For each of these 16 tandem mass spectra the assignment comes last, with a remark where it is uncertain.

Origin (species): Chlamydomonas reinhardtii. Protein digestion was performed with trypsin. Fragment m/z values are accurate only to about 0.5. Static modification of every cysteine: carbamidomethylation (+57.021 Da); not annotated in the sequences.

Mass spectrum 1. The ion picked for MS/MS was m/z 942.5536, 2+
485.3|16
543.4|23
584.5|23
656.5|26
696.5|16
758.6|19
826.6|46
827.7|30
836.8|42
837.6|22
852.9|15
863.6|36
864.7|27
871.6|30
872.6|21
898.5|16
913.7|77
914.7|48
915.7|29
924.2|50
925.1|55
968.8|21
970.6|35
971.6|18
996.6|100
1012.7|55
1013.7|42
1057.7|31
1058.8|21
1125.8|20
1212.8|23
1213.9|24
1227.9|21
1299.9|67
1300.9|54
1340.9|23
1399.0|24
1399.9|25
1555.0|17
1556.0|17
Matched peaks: y_5 (543.4) | y_6 (656.5) | y_8 (826.6) | y_9 (913.7) | y_10 (1012.7) | y_11 (1125.8) | y_12 (1212.8) | y_13 (1299.9) | y_14 (1399.0) | b_5 (485.3) | b_6 (584.5) | b_8 (758.6) | b_9 (871.6) | b_10 (970.6) | b_11 (1057.7) | b_13 (1227.9) | b_14 (1340.9) | b_16 (1555.0) | y_8 isotope (827.7) | b_9 isotope (872.6) | y_9 isotope (914.7) | b_10 isotope (971.6) | y_10 isotope (1013.7) | b_11 isotope (1058.8) | y_13 isotope (1300.9) | y_14 isotope (1399.9) | b_16 isotope (1556.0)
Assignment: AGKDIVSSLVSGLLTIGPR isolated at M+1
How sure: 99%
Other candidates: none
PTMs: none
Elemental formula: C83H147N23O26
Explained intensity: 65%
Protein match: ATP citrate synthase (CHLRE_02g088600v5, A0A2K3E135)

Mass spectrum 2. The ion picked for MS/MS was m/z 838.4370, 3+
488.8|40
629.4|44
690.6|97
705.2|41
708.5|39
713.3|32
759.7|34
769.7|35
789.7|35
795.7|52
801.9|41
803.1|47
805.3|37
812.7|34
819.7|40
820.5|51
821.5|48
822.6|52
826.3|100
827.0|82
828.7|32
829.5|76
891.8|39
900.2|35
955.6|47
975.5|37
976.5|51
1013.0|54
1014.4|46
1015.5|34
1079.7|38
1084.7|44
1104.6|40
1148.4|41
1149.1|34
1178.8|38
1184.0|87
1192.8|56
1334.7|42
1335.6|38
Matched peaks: y_8 (975.5) | y_9 (1104.6) | y_11 (1334.7) | b_6 (708.5) | b_9 (1079.7) | b_12^2+ (705.2) | b_13^2+ (769.7) | b_14^2+ (827.0) | b_15^2+ (891.8) | b_16^2+ (955.6) | b_19^2+ (1148.4) | b_20^2+ (1184.0) | b_20^3+ (789.7) | y_20^2+ or b_10 (1178.8) | y_11 isotope (1335.6)
Assignment: RKPQVVIEEVTEEDEQKEQAK isolated at M+1
How sure: 99%
Other candidates: none
PTMs: none
Elemental formula: C106H178N30O40
Explained intensity: 36%
Protein match: FK506-binding protein (CHLRE_14g616100v5, A0A2K3CXM5)

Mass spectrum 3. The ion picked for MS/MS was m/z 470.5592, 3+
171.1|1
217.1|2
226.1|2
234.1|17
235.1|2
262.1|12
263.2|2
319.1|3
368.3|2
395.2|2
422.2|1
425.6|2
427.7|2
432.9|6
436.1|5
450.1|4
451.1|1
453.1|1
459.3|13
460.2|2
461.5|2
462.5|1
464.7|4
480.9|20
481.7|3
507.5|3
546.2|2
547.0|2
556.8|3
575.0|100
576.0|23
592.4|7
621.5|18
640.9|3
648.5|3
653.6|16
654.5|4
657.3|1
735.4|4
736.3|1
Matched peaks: y_6 (735.4) | y_6^2+ (368.3) | y_8^2+ (480.9) | y_9^2+ (546.2) | y_10^2+ (575.0) | y_11^2+ (648.5) | b_2 (262.1) | b_3 (319.1) | b_4 (450.1) | y_5-17 (621.5) | a_2 (234.1) | b_4 isotope (451.1) | y_6 isotope (736.3)
Assignment: NFGMPQPN[+0.9840]GYRK
How sure: 85%
Other candidates: none
PTMs: deamidation on N8
Elemental formula: C62H92N18O18S
Explained intensity: 62%
Protein match: acetyl-CoA carboxytransferase (CHLRE_12g519100v5, A8J646)

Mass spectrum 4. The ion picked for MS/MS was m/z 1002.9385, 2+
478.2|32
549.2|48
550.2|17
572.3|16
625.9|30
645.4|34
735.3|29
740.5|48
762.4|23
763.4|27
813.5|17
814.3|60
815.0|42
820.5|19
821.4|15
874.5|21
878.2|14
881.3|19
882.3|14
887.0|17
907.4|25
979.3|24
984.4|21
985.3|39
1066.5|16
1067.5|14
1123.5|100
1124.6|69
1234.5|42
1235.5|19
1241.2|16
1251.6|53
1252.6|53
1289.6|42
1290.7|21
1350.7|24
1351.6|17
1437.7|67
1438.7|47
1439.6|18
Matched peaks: y_4 (478.2) | y_5 (549.2) | y_7 (763.4) | y_9 (979.3) | y_10 (1066.5) | y_11 (1123.5) | y_12 (1251.6) | y_13 (1350.7) | y_14 (1437.7) | y_17^2+ (887.0) | b_8 (881.3) | y_12-17 (1234.5) | y_16-18^2+ (820.5) | b_7-18 (735.3) | y_5 isotope (550.2) | y_11 isotope (1124.6) | y_12-17 isotope (1235.5) | y_13 isotope (1351.6) | y_14 isotope (1438.7)
Assignment: ACDGYSVQGSTDTLATSDR isolated at M+1
How sure: 99%
Other candidates: none
PTMs: only the fixed ones
Elemental formula: C79H126N24O35S
Explained intensity: 54%
Protein match: Pherophorin domain-containing protein (CHLRE_14g612633v5, A0A2K3CXE4)

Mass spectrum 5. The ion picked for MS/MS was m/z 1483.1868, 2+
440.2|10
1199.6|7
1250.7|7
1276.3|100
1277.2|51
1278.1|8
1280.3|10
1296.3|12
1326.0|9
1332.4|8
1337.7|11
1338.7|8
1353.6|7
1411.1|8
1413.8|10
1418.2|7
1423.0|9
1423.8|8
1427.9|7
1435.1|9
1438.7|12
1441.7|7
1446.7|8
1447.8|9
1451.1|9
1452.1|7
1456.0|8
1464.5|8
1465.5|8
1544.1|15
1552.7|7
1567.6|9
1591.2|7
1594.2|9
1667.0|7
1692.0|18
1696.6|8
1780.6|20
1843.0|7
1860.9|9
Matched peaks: y_4 (440.2) | y_12 (1250.7) | y_13 (1337.7) | y_17 (1860.9) | y_17-18 (1843.0) | b_14-18 (1696.6) | y_13 isotope (1338.7)
Assignment: NCPIWSQFADTFCSPVQQTAADPPVK isolated at M+1
How sure: 60%
Other candidates: none

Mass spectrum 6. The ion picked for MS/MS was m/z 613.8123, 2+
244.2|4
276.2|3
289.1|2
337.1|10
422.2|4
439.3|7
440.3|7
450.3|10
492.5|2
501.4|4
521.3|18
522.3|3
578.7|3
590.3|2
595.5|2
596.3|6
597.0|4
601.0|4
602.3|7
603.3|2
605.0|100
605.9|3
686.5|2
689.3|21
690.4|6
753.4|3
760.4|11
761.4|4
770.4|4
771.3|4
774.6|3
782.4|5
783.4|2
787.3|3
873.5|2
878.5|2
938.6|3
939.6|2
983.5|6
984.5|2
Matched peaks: y_2 (276.2) | y_4 (602.3) | y_5 (689.3) | y_6 (760.4) | y_7 (873.5) | y_8^2+ (501.4) | y_3-17 (422.2) | y_8-18 (983.5) | b_3-17 (337.1) | b_4-17 (450.3) | b_5-17 (521.3) | b_7-18 (770.4) | p-18^2+ (605.0) | b_5-17 isotope (522.3) | y_4 isotope (603.3) | y_5 isotope (690.4) | y_6 isotope (761.4)
Assignment: QPQLASYYTR
How sure: 90%
Other candidates: none
PTMs: none
Elemental formula: C55H83N15O17
Explained intensity: 74%

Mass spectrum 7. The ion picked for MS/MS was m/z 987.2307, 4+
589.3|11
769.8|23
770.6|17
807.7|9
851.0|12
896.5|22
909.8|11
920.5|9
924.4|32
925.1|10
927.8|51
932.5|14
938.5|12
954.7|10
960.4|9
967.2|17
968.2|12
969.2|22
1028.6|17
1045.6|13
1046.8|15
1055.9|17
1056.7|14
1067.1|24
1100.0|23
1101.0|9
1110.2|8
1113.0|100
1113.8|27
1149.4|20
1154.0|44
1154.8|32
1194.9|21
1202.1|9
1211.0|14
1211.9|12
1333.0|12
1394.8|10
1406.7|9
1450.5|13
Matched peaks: y_5 (589.3) | y_18^2+ (1055.9) | y_20^2+ (1154.0) | y_21^2+ (1211.0) | y_22^3+ (851.0) | y_23^2+ (1333.0) | y_24^2+ (1406.7) | y_24^3+ (938.5) | y_25^2+ (1450.5) | y_25^3+ (967.2) | y_28^3+ (1067.1) | y_29^3+ (1100.0) | b_8 (932.5) | b_9 (1045.6) | y_27^3+ or b_9-17 (1028.6) | y_31^3+ or b_31^3+ (1194.9) | b_23^2+ or b_12 (1394.8)
Assignment: YAQHFVDALSFDENPVEYLMN[+0.9840]RFPTAGLKPEGMR isolated at M+2
How sure: 45%
Other candidates: YAQHFVDALSFDENPVEYLMNRFPTAGLKPEGMR isolated at M+3 (prob. 30%); YAQHFVDALSFDEN[+0.9840]PVEYLMNRFPTAGLKPEGMR isolated at M+2 (prob. 15%)
Either deamidation, or the instrument picked a heavier isotope.
Protein match: ABC transporter domain-containing protein (CHLRE_01g034950v5, A0A2K3E754)

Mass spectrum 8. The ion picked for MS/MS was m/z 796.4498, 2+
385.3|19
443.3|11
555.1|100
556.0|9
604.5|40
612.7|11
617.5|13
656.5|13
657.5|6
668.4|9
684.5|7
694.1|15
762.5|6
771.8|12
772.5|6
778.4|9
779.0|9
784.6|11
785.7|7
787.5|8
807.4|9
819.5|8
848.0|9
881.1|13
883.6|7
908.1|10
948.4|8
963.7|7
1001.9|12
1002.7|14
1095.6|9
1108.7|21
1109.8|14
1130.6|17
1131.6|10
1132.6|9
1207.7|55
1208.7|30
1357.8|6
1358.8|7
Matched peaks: y_6 (656.5) | y_7 (784.6) | y_8 (883.6) | y_10 (1108.7) | y_10^2+ (555.1) | y_11^2+ (612.7) | y_12^2+ (694.1) | b_7 (807.4) | b_12 (1357.8) | y_6 isotope (657.5) | y_7 isotope (785.7) | y_10 isotope (1109.8)
Assignment: GFYDPQVKPIVLSK isolated at M+1
How sure: 99%
Other candidates: none
PTMs: none
Elemental formula: C76H119N17O20
Explained intensity: 37%
Protein match: Phosphofructokinase domain-containing protein (CHLRE_12g553250v5, A8IYM0)

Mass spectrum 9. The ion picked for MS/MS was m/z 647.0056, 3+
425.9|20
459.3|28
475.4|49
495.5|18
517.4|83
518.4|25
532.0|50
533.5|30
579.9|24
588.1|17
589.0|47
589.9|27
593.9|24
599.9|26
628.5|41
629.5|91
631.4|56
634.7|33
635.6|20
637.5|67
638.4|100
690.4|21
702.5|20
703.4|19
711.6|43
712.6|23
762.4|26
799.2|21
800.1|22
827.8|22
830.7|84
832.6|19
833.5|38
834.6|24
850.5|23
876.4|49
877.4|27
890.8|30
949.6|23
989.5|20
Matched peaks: y_5 (517.4) | y_6 (631.4) | y_7 (762.4) | y_8 (876.4) | y_9 (989.5) | y_9^2+ (495.5) | b_8 (850.5) | b_8^2+ (425.9) | b_9 (949.6) | b_9^2+ (475.4) | b_10^2+ (532.0) | b_11^2+ (589.0) | b_13^2+ (711.6) | b_11-18^2+ (579.9) | b_13-18^2+ (702.5) | y_5 isotope (518.4) | y_8 isotope (877.4)
Assignment: KEPVPEAVVLNMNPDTGK isolated at M+1
How sure: 90%
Other candidates: none
PTMs: none
Elemental formula: C84H140N22O28S
Explained intensity: 42%
Protein match: Peptidylglycine alpha-amidating monooxygenase (PAM, A0A0S2C767)

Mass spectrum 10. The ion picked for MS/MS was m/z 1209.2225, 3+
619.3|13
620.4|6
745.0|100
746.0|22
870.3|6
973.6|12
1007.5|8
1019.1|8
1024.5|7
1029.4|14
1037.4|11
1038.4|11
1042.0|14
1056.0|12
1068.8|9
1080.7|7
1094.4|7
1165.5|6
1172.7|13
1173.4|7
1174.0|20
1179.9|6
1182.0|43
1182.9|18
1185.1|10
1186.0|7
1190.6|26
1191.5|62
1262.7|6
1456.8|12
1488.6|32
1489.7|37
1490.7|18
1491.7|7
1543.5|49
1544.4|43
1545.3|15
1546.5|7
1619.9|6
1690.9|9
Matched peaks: y_5 (619.3) | y_9 (1007.5) | y_14 (1488.6) | y_14^2+ (745.0) | y_20^2+ (1080.7) | b_15 (1690.9) | b_18^2+ (1019.1) | b_19^2+ (1068.8) | b_21-18^2+ (1165.5) | y_5 isotope (620.4) | y_14 isotope (1489.7)
Assignment: LSAADVGVWQCNYLLDCAVPDGPDGSEDPYLAR isolated at M+2
How sure: 60%
Other candidates: none

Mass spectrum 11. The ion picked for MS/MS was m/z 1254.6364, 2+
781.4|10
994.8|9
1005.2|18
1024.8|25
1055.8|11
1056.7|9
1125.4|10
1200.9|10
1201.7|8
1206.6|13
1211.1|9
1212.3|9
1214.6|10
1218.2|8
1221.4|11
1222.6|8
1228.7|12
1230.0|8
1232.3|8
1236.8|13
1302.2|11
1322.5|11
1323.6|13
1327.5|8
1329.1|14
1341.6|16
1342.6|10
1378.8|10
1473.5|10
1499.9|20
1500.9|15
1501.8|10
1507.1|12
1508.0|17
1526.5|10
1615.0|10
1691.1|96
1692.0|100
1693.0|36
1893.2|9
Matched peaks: y_12 (1228.7) | b_13-17 (1473.5)
Assignment: GFCHLYDGQEAVLTGIEAAITLK isolated at M+2
How sure: 30%
Other candidates: GFCHLYDGQ[+0.9840]EAVLTGIEAAITLK isolated at M+1 (prob. 20%); VQHSDNARDAAGGVTGGVGLEPRSR isolated at M+2 (prob. 5%)

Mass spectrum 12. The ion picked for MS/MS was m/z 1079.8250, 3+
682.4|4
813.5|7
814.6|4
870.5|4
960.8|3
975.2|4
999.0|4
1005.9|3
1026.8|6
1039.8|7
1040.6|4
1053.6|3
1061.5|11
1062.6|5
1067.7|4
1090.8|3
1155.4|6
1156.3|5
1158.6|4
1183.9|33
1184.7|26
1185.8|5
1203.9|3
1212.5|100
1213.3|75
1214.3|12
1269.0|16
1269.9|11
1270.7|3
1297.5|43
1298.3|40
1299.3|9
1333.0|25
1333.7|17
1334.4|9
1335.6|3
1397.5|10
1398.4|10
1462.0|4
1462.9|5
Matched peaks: y_16^2+ (1026.8) | y_18^2+ (1155.4) | y_19^2+ (1183.9) | y_20^2+ (1212.5) | y_21^2+ (1269.0) | y_22^2+ (1297.5) | y_23^2+ (1333.0) | y_24^2+ (1397.5) | y_25^2+ (1462.0) | y_26^3+ (999.0) | b_8 (813.5) | b_9 (870.5) | b_7-18 (682.4) | b_8 isotope (814.6)
Assignment: ELAEEAGLGGEEMQ[+0.9840]DVMYLVTEYKEDMR isolated at M+1
How sure: 85%
Other candidates: ELAEEAGLGGEEMQDVMYLVTEYKEDMR isolated at M+2 (prob. 5%)
Either deamidation, or the instrument picked a heavier isotope.
PTMs: deamidation on Q14
Elemental formula: C137H214N32O52S3
Explained intensity: 48%
Protein match: Uncharacterized protein (CHLRE_07g313450v5, A0A2K3DII2)

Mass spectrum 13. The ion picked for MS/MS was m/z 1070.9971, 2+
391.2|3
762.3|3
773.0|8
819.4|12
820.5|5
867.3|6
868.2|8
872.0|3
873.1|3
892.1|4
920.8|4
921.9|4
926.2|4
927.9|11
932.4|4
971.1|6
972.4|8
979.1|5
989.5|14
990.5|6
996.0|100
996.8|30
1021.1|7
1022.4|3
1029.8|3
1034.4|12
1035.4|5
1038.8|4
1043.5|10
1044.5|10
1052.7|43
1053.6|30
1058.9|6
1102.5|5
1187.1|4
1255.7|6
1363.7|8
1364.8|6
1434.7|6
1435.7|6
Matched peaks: y_3 (391.2) | y_7 (762.3) | y_8 (819.4) | y_9 (932.4) | y_10 (989.5) | y_11 (1102.5) | y_13 (1363.7) | y_14 (1434.7) | b_14 (1435.7) | y_10-17 (972.4) | y_8 isotope (820.5) | y_10 isotope (990.5) | y_13 isotope (1364.8)
Assignment: QDYADLANM[+15.9949]LGLGGNTVDEK isolated at M+1
How sure: 98%
Other candidates: none
PTMs: oxidation on M9
Elemental formula: C89H142N24O35S
Explained intensity: 20%

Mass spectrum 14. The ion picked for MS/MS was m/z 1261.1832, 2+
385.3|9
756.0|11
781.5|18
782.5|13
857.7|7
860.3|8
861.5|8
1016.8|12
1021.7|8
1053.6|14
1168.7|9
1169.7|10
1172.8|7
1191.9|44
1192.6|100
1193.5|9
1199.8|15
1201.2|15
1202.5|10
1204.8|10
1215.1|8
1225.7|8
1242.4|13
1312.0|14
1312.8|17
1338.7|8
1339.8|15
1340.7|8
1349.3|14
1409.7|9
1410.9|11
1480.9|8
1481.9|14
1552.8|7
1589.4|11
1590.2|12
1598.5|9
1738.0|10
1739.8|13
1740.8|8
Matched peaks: y_3 (385.3) | y_7 (781.5) | y_10 (1053.6) | y_11 (1168.7) | y_13 (1338.7) | y_14 (1409.7) | y_15 (1480.9) | b_14-18 (1021.7)
Assignment: LTAAAGGVAAGGAAAAAVDGSQPTVVPLR isolated at M+2
How sure: 65%
Other candidates: LTAAAGGVAAGGAAAAAVDGSQ[+0.9840]PTVVPLR isolated at M+1 (prob. 20%)
Either deamidation, or the instrument picked a heavier isotope.
Protein match: Dihydrolipoamide acetyltransferase component of pyruvate dehydrogenase complex (CHLRE_04g228350v5, A0A2K3DUS0)

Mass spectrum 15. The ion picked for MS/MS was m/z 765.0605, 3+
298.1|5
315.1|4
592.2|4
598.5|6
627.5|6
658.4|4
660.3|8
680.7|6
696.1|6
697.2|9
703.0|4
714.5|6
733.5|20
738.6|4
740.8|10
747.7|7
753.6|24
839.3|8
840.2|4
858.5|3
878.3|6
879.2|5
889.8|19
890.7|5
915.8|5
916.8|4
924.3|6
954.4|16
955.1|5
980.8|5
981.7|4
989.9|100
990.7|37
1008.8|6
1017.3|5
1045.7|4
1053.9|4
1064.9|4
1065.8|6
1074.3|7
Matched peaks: y_12^2+ (696.1) | y_16^2+ (889.8) | y_17^2+ (954.4) | y_18^2+ (989.9) | y_18^3+ (660.3) | b_2 (315.1) | b_13^2+ (753.6) | b_18^2+ (1017.3) | b_2-17 (298.1) | y_19-17^3+ or y_19-18^3+ (697.2)
Assignment: WQAETSAQHRPVNAAAQWLK isolated at M+1
How sure: 85%
Other candidates: WQAETSAQHRPVN[+0.9840]AAAQWLK (prob. 5%)
Either deamidation, or the instrument picked a heavier isotope.
PTMs: none
Elemental formula: C102H154N32O29
Explained intensity: 49%
Protein match: Uncharacterized protein (CHLRE_06g281050v5, A8J216)

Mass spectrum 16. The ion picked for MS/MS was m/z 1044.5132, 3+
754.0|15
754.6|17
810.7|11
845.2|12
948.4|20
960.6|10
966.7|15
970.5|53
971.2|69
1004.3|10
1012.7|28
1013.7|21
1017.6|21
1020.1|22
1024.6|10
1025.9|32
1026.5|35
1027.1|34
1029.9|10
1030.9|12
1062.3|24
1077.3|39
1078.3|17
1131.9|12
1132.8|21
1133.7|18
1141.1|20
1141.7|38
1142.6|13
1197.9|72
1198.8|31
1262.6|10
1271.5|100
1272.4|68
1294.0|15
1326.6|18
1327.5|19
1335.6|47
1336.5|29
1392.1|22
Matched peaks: y_13^2+ (754.0) | y_14^2+ (810.7) | y_16^2+ (948.4) | y_17^2+ (1012.7) | y_18^2+ (1077.3) | y_19^2+ (1141.1) | y_20^2+ (1197.9) | y_21^2+ (1271.5) | y_22^2+ (1335.6) | y_23^2+ (1392.1)
Assignment: SFNLQFLQEEFQIGAEHVEALYQYAR isolated at M+1
How sure: 40%
Other candidates: SFNLQFLQEEFQ[+0.9840]IGAEHVEALYQYAR (prob. 35%); SFNLQFLQEEFQIGAEHVEALYQ[+0.9840]YAR (prob. 10%); SFNLQFLQ[+0.9840]EEFQIGAEHVEALYQYAR (prob. 5%)
Either deamidation, or the instrument picked a heavier isotope.
Protein match: Eukaryotic translation initiation factor 3 subunit E (CHLRE_12g498100v5, A8JGK5)